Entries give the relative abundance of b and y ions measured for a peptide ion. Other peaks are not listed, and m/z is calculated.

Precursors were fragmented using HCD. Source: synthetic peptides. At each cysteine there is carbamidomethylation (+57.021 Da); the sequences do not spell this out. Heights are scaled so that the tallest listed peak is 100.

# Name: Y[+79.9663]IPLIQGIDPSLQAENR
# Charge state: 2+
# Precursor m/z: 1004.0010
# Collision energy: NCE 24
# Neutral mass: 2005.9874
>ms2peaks
289.162, 1.0 "y2"
357.121, 3.0 "b2"
418.204, 1.0 "y3"
454.174, 3.0 "b3"
489.242, 3.0 "y4"
567.258, 13.0 "b4"
617.300, 3.0 "y5"
664.334, 2.0 "y12++"
680.342, 10.0 "b5"
720.876, 3.0 "y13++"
808.400, 5.0 "b6"
817.416, 5.0 "y7"
825.944, 100.0 "y15++"
865.422, 2.0 "b7"
914.469, 19.0 "y8"
978.506, 7.0 "b8"
1029.496, 14.0 "y9"
1093.533, 3.0 "b9"
1142.580, 2.0 "y10"
1199.601, 15.0 "y11"
1327.660, 14.0 "y12"
1440.744, 9.0 "y13"
END

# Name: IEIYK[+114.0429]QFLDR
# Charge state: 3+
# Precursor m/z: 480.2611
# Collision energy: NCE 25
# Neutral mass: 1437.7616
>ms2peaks
175.119, 11.0 "y1"
243.134, 80.0 "b2"
275.653, 3.0 "y4++"
290.146, 20.0 "y2"
339.682, 2.0 "y5++"
356.218, 16.0 "b3"
381.213, 5.0 "b5++"
403.230, 46.0 "y3"
445.243, 4.0 "b6++"
460.751, 30.0 "y6++"
518.777, 1.0 "b7++"
519.281, 18.0 "b4"
542.283, 72.0 "y7++"
550.298, 67.0 "y4"
598.825, 100.0 "y8++"
663.346, 36.0 "y9++"
678.357, 44.0 "y5"
761.419, 3.0 "b5"
889.478, 4.0 "b6"
920.495, 21.0 "y6"
1036.546, 2.0 "b7"
1083.558, 10.0 "y7"
END

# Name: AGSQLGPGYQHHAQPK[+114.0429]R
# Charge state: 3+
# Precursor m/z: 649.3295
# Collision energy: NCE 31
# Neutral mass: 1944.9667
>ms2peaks
129.066, 3.0 "b2"
175.119, 2.0 "y1"
216.098, 7.0 "b3"
344.156, 6.0 "b4"
425.736, 1.0 "y6++"
457.241, 4.0 "b5"
494.265, 3.0 "y7++"
514.310, 6.0 "y3"
558.294, 2.0 "y8++"
639.826, 2.0 "y9++"
642.368, 3.0 "y4"
668.336, 4.0 "b8"
713.405, 6.0 "y5"
716.863, 44.0 "y11++"
745.374, 100.0 "y12++"
801.916, 37.0 "y13++"
850.464, 7.0 "y6"
865.945, 2.0 "y14++"
909.461, 2.0 "y15++"
937.972, 1.0 "y16++"
987.523, 4.0 "y7"
END

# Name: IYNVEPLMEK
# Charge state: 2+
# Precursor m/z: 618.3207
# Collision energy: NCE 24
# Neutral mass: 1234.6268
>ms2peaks
147.113, 2.0 "y1"
276.155, 4.0 "y2"
277.155, 45.0 "b2"
391.198, 29.0 "b3"
407.196, 3.0 "y3"
480.247, 4.0 "y8++"
490.266, 9.0 "b4"
561.779, 12.0 "y9++"
617.333, 35.0 "y5"
619.309, 5.0 "b5"
746.375, 38.0 "y6"
845.444, 27.0 "y7"
959.487, 100.0 "y8"
960.486, 27.0 "b8"
1122.550, 17.0 "y9"
END

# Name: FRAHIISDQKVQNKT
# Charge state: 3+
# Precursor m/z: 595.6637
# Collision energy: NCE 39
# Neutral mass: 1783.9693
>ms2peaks
120.066, 7.0 "y1"
248.160, 5.0 "y2"
256.640, 15.0 "b4++"
304.177, 5.0 "b2"
313.182, 11.0 "b5++"
362.203, 4.0 "y3"
369.724, 3.0 "b6++"
375.214, 3.0 "b3"
413.240, 2.0 "b7++"
470.754, 6.0 "b8++"
490.262, 3.0 "y4"
512.273, 100.0 "b4"
534.783, 3.0 "b9++"
589.330, 5.0 "y5"
598.830, 2.0 "b10++"
625.357, 38.0 "b5"
648.365, 5.0 "b11++"
712.394, 3.0 "b12++"
717.425, 2.0 "y6"
738.441, 8.0 "b6"
825.473, 2.0 "b7"
845.484, 2.0 "y7"
940.500, 19.0 "b8"
1047.543, 2.0 "y9"
1068.558, 5.0 "b9"
END

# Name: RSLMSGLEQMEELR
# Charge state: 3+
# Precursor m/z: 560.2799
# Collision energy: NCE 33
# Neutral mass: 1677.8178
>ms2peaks
175.119, 21.0 "y1"
288.203, 23.0 "y2"
339.168, 4.0 "y5++"
357.224, 8.0 "b3"
417.246, 19.0 "y3"
437.726, 5.0 "b8++"
488.265, 11.0 "b4"
546.288, 48.0 "y4"
575.297, 6.0 "b5"
632.318, 100.0 "b6"
677.329, 55.0 "y5"
745.403, 55.0 "b7"
805.387, 41.0 "y6"
874.445, 28.0 "b8"
934.430, 19.0 "y7"
1002.504, 15.0 "b9"
END

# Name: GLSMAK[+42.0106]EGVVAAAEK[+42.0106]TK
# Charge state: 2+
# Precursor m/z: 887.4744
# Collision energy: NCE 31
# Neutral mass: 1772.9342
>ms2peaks
147.113, 4.0 "y1"
171.113, 13.0 "b2"
248.160, 5.0 "y2"
258.145, 35.0 "b3"
389.185, 2.0 "b4"
418.266, 31.0 "y3"
460.222, 17.0 "b5"
547.309, 21.0 "y4"
618.346, 30.0 "y5"
630.328, 5.0 "b6"
657.867, 3.0 "y12++"
689.383, 37.0 "y6"
759.371, 3.0 "b7"
760.420, 64.0 "y7"
859.488, 77.0 "y8"
915.460, 4.0 "b9"
958.557, 19.0 "y9"
1015.578, 100.0 "y10"
1144.621, 91.0 "y11"
1314.726, 52.0 "y12"
1385.763, 30.0 "y13"
END

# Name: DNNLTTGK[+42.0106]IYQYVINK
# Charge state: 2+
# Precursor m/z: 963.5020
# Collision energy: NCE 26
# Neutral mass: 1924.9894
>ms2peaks
147.113, 9.0 "y1"
230.077, 52.0 "b2"
261.156, 53.0 "y2"
344.120, 78.0 "b3"
374.240, 54.0 "y3"
457.204, 41.0 "b4"
473.308, 33.0 "y4"
558.252, 23.0 "b5"
636.372, 37.0 "y5"
659.299, 5.0 "b6"
684.880, 1.0 "y11++"
716.321, 4.0 "b7"
727.352, 1.0 "b12++"
735.404, 5.0 "y12++"
764.430, 25.0 "y6"
791.946, 6.0 "y13++"
848.967, 1.0 "y14++"
886.427, 15.0 "b8"
927.493, 75.0 "y7"
999.511, 10.0 "b9"
1040.578, 54.0 "y8"
1162.574, 5.0 "b10"
1210.683, 23.0 "y9"
1267.704, 75.0 "y10"
1290.632, 3.0 "b11"
1368.752, 84.0 "y11"
1453.696, 6.0 "b12"
1469.800, 100.0 "y12"
1552.764, 4.0 "b13"
1582.884, 9.0 "y13"
END

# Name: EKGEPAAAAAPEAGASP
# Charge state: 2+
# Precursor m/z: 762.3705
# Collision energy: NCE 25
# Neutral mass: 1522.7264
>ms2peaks
116.071, 30.0 "y1"
203.103, 63.0 "y2"
258.145, 1.0 "b2"
274.140, 2.0 "y3"
315.166, 1.0 "b3"
331.161, 2.0 "y4"
402.198, 5.0 "y5"
444.209, 15.0 "b4"
448.727, 1.0 "b10++"
561.775, 5.0 "b12++"
597.293, 10.0 "b13++"
612.299, 5.0 "b6"
625.804, 50.0 "b14++"
628.294, 36.0 "y7"
661.323, 61.0 "b15++"
683.336, 12.0 "b7"
699.331, 15.0 "y8"
704.839, 100.0 "b16++"
754.373, 12.0 "b8"
770.368, 5.0 "y9"
825.410, 20.0 "b9"
841.405, 6.0 "y10"
896.447, 48.0 "b10"
912.442, 2.0 "y11"
993.500, 1.0 "b11"
1080.532, 7.0 "y13"
1122.543, 12.0 "b12"
1193.580, 10.0 "b13"
1250.601, 6.0 "b14"
1266.596, 1.0 "y15"
1321.638, 32.0 "b15"
1408.670, 16.0 "b16"
END

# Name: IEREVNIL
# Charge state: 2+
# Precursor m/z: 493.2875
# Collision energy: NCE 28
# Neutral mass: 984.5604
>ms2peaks
132.102, 18.0 "y1"
243.134, 2.0 "b2"
245.186, 8.0 "y2"
314.177, 2.0 "b5++"
371.198, 20.0 "b6++"
399.235, 2.0 "b3"
427.740, 4.0 "b7++"
528.278, 3.0 "b4"
627.346, 11.0 "b5"
741.389, 100.0 "b6"
743.441, 3.0 "y6"
854.473, 25.0 "b7"
872.484, 3.0 "y7"
END

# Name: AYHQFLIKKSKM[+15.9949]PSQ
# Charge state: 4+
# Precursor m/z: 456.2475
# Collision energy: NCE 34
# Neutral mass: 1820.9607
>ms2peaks
147.076, 100.0 "y1"
186.587, 1.7 "b3++"
234.108, 20.3 "y2"
235.108, 27.1 "b2"
250.616, 1.7 "b4++"
324.150, 5.1 "b5++"
331.161, 35.6 "y3"
372.167, 89.8 "b3"
380.692, 5.1 "b6++"
392.565, 8.5 "y10+++"
411.213, 5.1 "y7++"
448.931, 8.5 "b11+++"
475.260, 40.7 "y8++"
478.197, 6.8 "y4"
484.274, 5.1 "y12+++"
497.943, 11.9 "b12+++"
500.225, 61.0 "b4"
529.961, 27.1 "y13+++"
530.294, 22.0 "b13+++"
531.802, 11.9 "y9++"
559.304, 10.2 "b14+++"
565.329, 10.2 "b9++"
588.344, 22.0 "y10++"
647.294, 81.3 "b5"
661.879, 8.5 "y11++"
672.893, 13.6 "b11++"
693.324, 15.3 "y6"
746.411, 5.1 "b12++"
760.378, 42.4 "b6"
821.419, 18.6 "y7"
873.462, 11.9 "b7"
949.514, 5.1 "y8"
END

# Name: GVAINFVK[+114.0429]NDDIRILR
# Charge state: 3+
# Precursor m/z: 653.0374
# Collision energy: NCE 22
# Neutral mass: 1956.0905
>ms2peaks
157.097, 10.0 "b2"
228.134, 24.0 "b3"
335.740, 13.0 "y5++"
341.218, 8.0 "b4"
455.261, 2.0 "b5"
507.788, 6.0 "y8++"
586.807, 3.0 "b10++"
602.330, 3.0 "b6"
628.857, 14.0 "y9++"
644.320, 2.0 "b11++"
670.472, 1.0 "y5"
678.391, 23.0 "y10++"
701.398, 1.0 "b7"
751.926, 29.0 "y11++"
808.947, 100.0 "y12++"
865.489, 25.0 "y13++"
901.008, 40.0 "y14++"
943.536, 1.0 "b8"
1287.633, 2.0 "b11"
END

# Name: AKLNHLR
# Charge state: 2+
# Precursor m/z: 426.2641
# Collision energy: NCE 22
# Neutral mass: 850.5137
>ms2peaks
175.119, 9.0 "y1"
200.139, 33.0 "b2"
288.203, 5.0 "y2"
313.223, 6.0 "b3"
326.698, 10.0 "y5++"
390.746, 24.0 "y6++"
425.262, 13.0 "y3"
427.266, 2.0 "b4"
539.305, 34.0 "y4"
564.325, 2.0 "b5"
652.389, 100.0 "y5"
677.409, 8.0 "b6"
END

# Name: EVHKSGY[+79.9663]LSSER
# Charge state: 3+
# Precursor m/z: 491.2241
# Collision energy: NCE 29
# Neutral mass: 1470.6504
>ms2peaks
175.119, 14.0 "y1"
229.118, 3.0 "b2"
239.616, 3.0 "y4++"
296.158, 2.0 "y5++"
304.162, 6.0 "y2"
366.177, 4.0 "b3"
391.194, 32.0 "y3"
441.181, 6.0 "b7++"
446.184, 2.0 "y7++"
478.226, 100.0 "y4"
489.700, 4.0 "y8++"
494.272, 1.0 "b4"
497.723, 2.0 "b8++"
553.748, 34.0 "y9++"
591.310, 32.0 "y5"
622.277, 62.0 "y10++"
671.811, 3.0 "y11++"
834.339, 6.0 "y6"
881.355, 2.0 "b7"
891.361, 6.0 "y7"
978.393, 23.0 "y8"
1106.488, 3.0 "y9"
END